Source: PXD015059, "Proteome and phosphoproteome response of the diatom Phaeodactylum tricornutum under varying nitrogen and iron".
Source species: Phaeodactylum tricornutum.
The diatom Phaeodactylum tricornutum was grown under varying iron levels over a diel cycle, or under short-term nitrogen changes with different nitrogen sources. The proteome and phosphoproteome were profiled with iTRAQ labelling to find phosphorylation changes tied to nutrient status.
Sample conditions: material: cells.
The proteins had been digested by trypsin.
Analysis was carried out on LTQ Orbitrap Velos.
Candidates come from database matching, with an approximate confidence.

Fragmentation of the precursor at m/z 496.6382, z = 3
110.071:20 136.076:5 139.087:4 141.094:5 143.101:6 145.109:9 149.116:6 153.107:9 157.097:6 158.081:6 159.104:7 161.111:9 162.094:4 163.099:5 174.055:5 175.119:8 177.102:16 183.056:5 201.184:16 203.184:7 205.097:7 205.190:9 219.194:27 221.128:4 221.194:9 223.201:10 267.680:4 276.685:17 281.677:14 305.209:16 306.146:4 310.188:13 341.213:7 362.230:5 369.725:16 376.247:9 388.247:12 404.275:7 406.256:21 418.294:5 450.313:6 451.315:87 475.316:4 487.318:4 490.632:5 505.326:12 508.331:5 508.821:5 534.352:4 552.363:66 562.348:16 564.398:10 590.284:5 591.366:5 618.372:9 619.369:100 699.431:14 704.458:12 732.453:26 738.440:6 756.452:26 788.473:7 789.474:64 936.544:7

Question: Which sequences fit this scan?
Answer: (itraq8)-TVGGLGFTK(itraq8), confident, 99%

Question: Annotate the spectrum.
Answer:
ion	m/z
VG internal	157.097
GF-28 internal	177.102
GF internal	205.097
y2-18(2+)	267.680
y2(2+)	276.685
cleaved tag	305.209
GFT internal	306.146
y3-18(2+)	341.213
y4-18(2+)	369.725
b1	406.256
y1	451.315
b2-18	487.318
precursor-18(3+)	490.632
b2	505.326
a3	534.352
y2	552.363
b3	562.348
b4	619.369
y3	699.431
a5	704.458
b5	732.453
y4-18	738.440
y4	756.452
b6	789.474
b7	936.544

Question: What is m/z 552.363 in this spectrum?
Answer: That peak, m/z 552.363, is y2: the last 2 residues (TK), charge 1+.

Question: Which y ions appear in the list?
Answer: y1, y2, y3 and y4.

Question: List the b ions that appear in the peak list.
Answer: b1, b2, b3, b4, b5, b6 and b7.

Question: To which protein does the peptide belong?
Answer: Peroxiredoxin (PHATRDRAFT_22388, B7G6X0), residues 146 to 154.